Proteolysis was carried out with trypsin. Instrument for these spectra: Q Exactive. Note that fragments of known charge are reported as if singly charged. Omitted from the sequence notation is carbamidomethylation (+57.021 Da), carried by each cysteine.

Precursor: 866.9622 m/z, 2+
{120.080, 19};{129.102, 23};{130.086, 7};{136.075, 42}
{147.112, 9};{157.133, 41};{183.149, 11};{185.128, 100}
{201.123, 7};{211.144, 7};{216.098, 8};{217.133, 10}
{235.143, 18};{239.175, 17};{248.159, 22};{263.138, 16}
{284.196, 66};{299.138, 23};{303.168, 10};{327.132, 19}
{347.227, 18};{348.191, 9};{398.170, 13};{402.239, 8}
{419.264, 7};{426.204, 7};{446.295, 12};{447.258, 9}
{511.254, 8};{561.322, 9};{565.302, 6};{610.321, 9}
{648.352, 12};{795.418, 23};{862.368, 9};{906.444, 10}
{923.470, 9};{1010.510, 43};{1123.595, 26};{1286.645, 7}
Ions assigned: 147.112 = y1 +K | 248.159 = y2 +T | 347.227 = y3 +V | 446.295 = y4 +V | 561.322 = y5 +D | 648.352 = y6 +S | 795.418 = y7 +F | 1010.510 = y9 +SQ | 1123.595 = y10 +L | 1286.645 = y11 +Y | 185.128 = b2 +AL | 284.196 = b3 +V | 447.258 = b4 +Y | 610.321 = b5 +Y | 129.102 = y1-H2O | 130.086 = y1-NH3 | 906.444 = y8-NH3 | 157.133 = a2 | 419.264 = a4 | 201.123 = int LS | 216.098 = int SQ | 235.143 = int VY-CO | 263.138 = int VY | 299.138 = int YY-CO | 327.132 = int YY | 426.204 = int VYY | 120.080 = F immonium | 136.075 = Y immonium
ID: ALVYYLSQFSDVVTK [0.99]
Calculated monoisotopic mass: 1731.9083 Da
Precursor mass error: +0.9 ppm
Cleavages seen: 12 of 14